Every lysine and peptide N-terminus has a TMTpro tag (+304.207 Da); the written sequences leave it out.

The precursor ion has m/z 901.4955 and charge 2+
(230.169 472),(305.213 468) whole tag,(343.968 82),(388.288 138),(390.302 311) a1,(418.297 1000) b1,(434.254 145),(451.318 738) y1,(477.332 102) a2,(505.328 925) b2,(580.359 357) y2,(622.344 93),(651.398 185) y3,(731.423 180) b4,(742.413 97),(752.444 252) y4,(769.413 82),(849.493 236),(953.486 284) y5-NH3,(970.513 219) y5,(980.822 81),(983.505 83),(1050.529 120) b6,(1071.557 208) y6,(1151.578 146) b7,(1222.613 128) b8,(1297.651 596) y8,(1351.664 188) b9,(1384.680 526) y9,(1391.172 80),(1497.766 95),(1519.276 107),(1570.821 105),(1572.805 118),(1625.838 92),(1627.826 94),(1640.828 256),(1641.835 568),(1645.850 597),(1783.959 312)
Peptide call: LSPETW[Dioxidation]TAEK (prob. 90%)
Elemental formula: C68[13C]14H130N14[15N]4O26
Cleavages seen: 8 of 9
Protein: NADH dehydrogenase [ubiquinone] 1 alpha subcomplex assembly factor 4 (Ndufaf4, Q9D1H6)
Precursor neutral mass: 1800.976 Da
Order taken from the database: P3-E4

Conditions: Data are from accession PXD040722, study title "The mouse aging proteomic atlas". Sample species: Mus musculus. Sample details: strain: C57BL/6J; genotype: wild type; mixed in run: ages 6, 15, 24 and 30 months. Digestion of the proteins employed trypsin. Instrument for these spectra: Orbitrap Fusion Lumos.